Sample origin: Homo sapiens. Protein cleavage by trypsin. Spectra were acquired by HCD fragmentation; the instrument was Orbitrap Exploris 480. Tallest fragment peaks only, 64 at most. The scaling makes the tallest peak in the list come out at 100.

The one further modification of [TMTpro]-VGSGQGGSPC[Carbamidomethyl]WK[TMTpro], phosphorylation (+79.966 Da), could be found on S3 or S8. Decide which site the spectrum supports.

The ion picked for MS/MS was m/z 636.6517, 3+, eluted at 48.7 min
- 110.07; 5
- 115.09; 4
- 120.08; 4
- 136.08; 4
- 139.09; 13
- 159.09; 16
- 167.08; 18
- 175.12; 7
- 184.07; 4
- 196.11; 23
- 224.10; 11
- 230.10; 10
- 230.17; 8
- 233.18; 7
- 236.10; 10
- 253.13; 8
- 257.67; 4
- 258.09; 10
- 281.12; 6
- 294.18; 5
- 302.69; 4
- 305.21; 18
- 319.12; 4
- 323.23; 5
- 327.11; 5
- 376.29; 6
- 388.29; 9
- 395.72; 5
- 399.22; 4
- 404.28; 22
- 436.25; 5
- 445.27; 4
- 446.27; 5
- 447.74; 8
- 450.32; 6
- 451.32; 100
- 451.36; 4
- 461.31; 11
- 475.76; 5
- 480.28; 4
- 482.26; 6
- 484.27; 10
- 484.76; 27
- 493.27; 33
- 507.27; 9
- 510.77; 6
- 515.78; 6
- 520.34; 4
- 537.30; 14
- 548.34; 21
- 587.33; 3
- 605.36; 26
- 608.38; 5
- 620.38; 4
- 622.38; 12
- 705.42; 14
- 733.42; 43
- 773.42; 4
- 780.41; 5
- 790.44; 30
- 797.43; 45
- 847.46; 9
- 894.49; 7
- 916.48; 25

Take b4 at 605.36, b5 at 733.42 and b6 at 790.44: this evidence fits S8 and not S3. The modification is located at S8, i.e. [TMTpro]-VGSGQGGS[Phospho]PC[Carbamidomethyl]WK[TMTpro].

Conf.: 99%
Assignments: [(451.32, "y1"), (797.43, "y3"), (733.42, "b5"), (790.44, "b6"), (605.36, "b4"), (916.48, "b8-H3PO4"), (404.28, "b1"), (548.34, "b3"), (305.21, "intact tag"), (159.09, "imm W"), (705.42, "a5"), (461.31, "b2"), (258.09, "internal PC[Carbamidomethyl]"), (230.10, "internal PC[Carbamidomethyl]-CO"), (847.46, "b7"), (447.74, "y4²⁺"), (894.49, "y4"), (482.26, "y5-H3PO4²⁺"), (376.29, "a1"), (510.77, "y6-H3PO4²⁺"), (780.41, "y3-NH3"), (773.42, "b6-NH3"), (399.22, "y3²⁺"), (520.34, "a3"), (620.38, "y2-NH3")]